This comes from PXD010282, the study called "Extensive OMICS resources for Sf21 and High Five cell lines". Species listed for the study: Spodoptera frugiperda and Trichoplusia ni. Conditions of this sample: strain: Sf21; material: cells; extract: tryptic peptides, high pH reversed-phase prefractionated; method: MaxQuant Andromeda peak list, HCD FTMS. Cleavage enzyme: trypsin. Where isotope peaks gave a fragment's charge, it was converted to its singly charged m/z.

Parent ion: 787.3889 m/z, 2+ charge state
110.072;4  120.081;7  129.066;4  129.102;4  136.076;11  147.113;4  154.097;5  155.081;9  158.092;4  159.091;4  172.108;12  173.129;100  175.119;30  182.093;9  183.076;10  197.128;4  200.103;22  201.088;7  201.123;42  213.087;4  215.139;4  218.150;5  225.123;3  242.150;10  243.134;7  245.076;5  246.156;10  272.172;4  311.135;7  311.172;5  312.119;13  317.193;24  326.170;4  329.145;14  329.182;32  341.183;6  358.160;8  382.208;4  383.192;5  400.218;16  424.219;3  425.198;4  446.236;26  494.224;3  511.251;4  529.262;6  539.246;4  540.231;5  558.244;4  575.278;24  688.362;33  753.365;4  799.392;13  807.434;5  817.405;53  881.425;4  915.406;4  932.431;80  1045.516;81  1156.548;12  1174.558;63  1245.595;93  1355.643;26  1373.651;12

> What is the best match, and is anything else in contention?
SLQAELDELEEAAR (high)

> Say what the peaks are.
175.12 y1; 246.16 y2; 317.19 y3; 446.24 y4; 575.28 y5; 688.36 y6; 817.41 y7; 932.43 y8; 1045.52 y9; 1174.56 y10; 1245.60 y11; 1373.65 y12; 201.12 b2; 329.18 b3; 400.22 b4; 529.26 b5; 158.09 y1-NH3; 799.39 y7-H2O; 915.41 y8-NH3; 1156.55 y10-H2O; 1355.64 y12-H2O; 311.17 b3-H2O; 382.21 b4-H2O; 383.19 b4-NH3; 511.25 b5-H2O; 173.13 a2; 172.11 internal QA-CO; 183.08 internal AE-H2O; 200.10 internal QA; 201.09 internal AE; 215.14 internal EL-CO; 225.12 internal EL-H2O; 242.15 internal LQ; 243.13 internal EL; 245.08 internal DE; 311.14 internal QAE-H2O; 329.15 internal QAE; 358.16 internal ELD